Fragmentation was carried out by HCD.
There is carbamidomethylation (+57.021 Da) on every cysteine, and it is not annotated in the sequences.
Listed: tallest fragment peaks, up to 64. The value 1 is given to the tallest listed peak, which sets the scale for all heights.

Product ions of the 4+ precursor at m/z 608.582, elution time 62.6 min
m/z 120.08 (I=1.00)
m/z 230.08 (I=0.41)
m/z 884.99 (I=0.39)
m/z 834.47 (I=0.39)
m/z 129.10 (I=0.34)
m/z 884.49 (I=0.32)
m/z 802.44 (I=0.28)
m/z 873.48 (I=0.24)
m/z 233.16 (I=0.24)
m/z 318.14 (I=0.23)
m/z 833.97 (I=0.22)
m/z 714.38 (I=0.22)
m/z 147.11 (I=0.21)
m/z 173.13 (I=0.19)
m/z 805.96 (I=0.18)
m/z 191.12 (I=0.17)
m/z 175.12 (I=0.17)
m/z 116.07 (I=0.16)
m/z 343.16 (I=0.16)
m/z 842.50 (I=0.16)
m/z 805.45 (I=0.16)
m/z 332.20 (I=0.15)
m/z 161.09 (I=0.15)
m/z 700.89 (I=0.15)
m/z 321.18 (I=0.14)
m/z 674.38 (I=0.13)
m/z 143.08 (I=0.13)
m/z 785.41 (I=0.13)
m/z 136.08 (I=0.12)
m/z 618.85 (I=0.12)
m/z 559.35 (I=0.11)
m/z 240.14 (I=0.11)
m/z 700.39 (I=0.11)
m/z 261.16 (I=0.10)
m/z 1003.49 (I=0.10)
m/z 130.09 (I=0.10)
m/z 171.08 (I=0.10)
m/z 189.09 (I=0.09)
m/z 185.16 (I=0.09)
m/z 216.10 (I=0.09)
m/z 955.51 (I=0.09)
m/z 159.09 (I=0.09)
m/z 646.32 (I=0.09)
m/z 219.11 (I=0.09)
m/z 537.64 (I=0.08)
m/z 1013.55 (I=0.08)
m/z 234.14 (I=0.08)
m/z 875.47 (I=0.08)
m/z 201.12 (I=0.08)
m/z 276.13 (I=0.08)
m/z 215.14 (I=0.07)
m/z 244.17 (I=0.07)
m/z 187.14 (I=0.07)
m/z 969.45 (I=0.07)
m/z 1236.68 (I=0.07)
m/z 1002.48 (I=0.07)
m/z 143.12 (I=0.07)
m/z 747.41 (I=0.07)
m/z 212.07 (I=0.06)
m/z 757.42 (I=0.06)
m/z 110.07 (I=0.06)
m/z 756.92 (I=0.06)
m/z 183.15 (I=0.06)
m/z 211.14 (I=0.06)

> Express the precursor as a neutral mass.
A neutral mass of 2430.299 Da follows from (m/z − 1.00728) × 4.

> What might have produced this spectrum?
STFAGSITGPLYTHRPPITISSK, near certain

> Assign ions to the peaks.
147.11 y1, 234.14 y2, 321.18 y3, 161.09 y3++, 842.50 y8, 618.85 y11++, 700.39 y12++, 756.92 y13++, 805.45 y14++, 833.97 y15++, 884.49 y16++, 189.09 b2, 129.10 y1-H2O, 130.09 y1-NH3, 171.08 b2-H2O, 318.14 b3-H2O, 646.32 b7-H2O, 216.10 AGS internal, 276.13 FAG internal, 110.07 H immonium, 120.08 F immonium, 136.08 Y immonium, 757.42 y13++ iso1, 805.96 y14++ iso1, 834.47 y15++ iso1, 884.99 y16++ iso1

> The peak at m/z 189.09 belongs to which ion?
Peak at m/z 189.09, assigned b2: the first 2 residues (ST), charge 1+.

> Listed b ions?
b2.

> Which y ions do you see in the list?
y1, y2, y3, y8, y11, y12, y13, y14, y15 and y16.